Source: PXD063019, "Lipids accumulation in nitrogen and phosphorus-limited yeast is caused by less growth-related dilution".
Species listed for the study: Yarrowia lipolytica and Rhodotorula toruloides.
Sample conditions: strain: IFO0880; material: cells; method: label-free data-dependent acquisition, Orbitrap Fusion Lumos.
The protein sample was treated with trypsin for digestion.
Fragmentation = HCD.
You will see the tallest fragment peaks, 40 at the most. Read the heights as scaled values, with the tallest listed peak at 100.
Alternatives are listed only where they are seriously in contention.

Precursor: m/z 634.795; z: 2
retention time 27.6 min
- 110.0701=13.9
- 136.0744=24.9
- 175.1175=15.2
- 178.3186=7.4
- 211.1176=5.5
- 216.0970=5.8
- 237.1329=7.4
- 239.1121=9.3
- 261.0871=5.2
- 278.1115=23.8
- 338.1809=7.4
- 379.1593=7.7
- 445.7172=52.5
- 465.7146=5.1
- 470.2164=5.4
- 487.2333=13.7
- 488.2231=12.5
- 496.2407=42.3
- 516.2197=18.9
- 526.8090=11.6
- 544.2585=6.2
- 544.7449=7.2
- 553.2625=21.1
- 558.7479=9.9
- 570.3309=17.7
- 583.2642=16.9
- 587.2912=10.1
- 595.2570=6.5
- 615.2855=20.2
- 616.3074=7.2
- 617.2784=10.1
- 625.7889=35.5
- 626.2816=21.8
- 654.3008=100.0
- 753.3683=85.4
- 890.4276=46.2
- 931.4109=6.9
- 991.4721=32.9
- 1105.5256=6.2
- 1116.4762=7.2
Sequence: YNTHVANMYR
How sure: 99%
PTMs: none
Molecular formula: C55H81N17O16S
Calculated monoisotopic mass: 1267.5768 Da
Bonds covered: 8 of 9
Order not fixed by the main ion series: N7-M8
Assignments:
- 110.0701=13.9 Imm-H
- 136.0744=24.9 Imm-Y
- 175.1175=15.2 y1
- 178.3186=7.4 unassigned
- 211.1176=5.5 int(TH-28)
- 216.0970=5.8 int(NT)
- 237.1329=7.4 int(HV)
- 239.1121=9.3 int(TH)
- 261.0871=5.2 b2-17
- 278.1115=23.8 b2
- 338.1809=7.4 y2
- 379.1593=7.7 b3
- 445.7172=52.5 y7^2+
- 465.7146=5.1 unassigned
- 470.2164=5.4 unassigned
- 487.2333=13.7 y8-18^2+
- 488.2231=12.5 a4
- 496.2407=42.3 y8^2+
- 516.2197=18.9 b4
- 526.8090=11.6 unassigned
- 544.2585=6.2 y9-18^2+
- 544.7449=7.2 y9-17^2+
- 553.2625=21.1 y9^2+
- 558.7479=9.9 unassigned
- 570.3309=17.7 unassigned
- 583.2642=16.9 y4
- 587.2912=10.1 a5
- 595.2570=6.5 unassigned
- 615.2855=20.2 b5
- 616.3074=7.2 unassigned
- 617.2784=10.1 unassigned
- 625.7889=35.5 precursor-18^2+
- 626.2816=21.8 precursor-17^2+
- 654.3008=100.0 y5
- 753.3683=85.4 y6
- 890.4276=46.2 y7
- 931.4109=6.9 b8
- 991.4721=32.9 y8
- 1105.5256=6.2 y9
- 1116.4762=7.2 unassigned